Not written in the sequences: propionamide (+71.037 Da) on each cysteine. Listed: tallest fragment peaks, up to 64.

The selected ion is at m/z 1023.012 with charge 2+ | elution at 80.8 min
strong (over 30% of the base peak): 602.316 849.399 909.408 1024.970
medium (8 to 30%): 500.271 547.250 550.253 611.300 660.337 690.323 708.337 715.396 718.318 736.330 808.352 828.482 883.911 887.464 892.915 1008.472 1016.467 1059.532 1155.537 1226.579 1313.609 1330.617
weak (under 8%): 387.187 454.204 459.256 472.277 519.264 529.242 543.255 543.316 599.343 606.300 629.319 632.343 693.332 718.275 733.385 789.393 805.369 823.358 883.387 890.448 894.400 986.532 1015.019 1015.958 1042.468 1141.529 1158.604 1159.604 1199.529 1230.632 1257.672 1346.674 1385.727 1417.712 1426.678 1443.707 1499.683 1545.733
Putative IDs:
* EGSILEADCDILIPAASEK	0.90
Mods: only the fixed ones
Formula: C87H145N21O33S
Explained intensity: 25%
Cleavages seen: 7 of 18
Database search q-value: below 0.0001
Protein: Glutamate dehydrogenase 1, mitochondrial (GLUD1, P00367)
Location: 368-386
Taxon: Homo sapiens
Precursor neutral mass: 2044.009 Da
Specificity: one end was not made by the enzyme
Order taken from the database: E1-I4, A7-D8, C9-I11, P14-K19
Identified fragments:
387.187 → b4
472.277 → a5
500.271 → b5
602.316 → y6
611.300 → b6-H2O
629.319 → b6
715.396 → y7
828.482 → y8
1199.529 → b11-H2O
1230.632 → y11
1330.617 → b12
1443.707 → b13
1545.733 → y14

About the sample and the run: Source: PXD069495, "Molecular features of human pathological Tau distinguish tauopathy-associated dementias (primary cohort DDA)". Organism(s): Homo sapiens. Sample conditions: material: cerebral cortex; clinical group: chronic traumatic encephalopathy; extract: sarkosyl-insoluble fraction. The peptides result from digestion with trypsin. Run on timsTOF Pro.